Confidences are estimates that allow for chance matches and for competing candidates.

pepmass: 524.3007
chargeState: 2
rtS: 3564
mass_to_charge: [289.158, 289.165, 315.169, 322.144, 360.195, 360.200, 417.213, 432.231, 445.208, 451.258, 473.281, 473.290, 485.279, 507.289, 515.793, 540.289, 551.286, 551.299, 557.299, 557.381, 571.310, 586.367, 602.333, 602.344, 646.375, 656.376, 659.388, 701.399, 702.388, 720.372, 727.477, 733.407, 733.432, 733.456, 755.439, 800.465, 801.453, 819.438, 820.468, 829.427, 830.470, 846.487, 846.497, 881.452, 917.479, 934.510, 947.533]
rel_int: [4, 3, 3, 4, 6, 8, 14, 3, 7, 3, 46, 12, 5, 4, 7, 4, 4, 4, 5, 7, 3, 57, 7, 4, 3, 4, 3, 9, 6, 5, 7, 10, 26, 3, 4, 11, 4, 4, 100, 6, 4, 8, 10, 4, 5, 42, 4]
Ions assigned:
289.165: y2
360.200: y3
473.281: y4
586.367: y5
733.432: y6
820.468: y7
934.510: y8
315.169: b3
917.479: y8-NH3
445.208: b4-NH3
557.299: b5-H2O
515.793: prec-NH3²⁺
Peptide candidates: {"INSFLLANR": "very strong"}
PTMs: none; Chemical formula: C47H78N14O13; Calculated monoisotopic mass: 1046.5873 Da; Precursor mass error: -0.4 ppm; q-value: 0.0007; Order not shown by the fragments: N8-R9

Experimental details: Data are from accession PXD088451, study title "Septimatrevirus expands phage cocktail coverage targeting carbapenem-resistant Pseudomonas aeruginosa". Digestion: trypsin. MS instrument: timsTOF HT.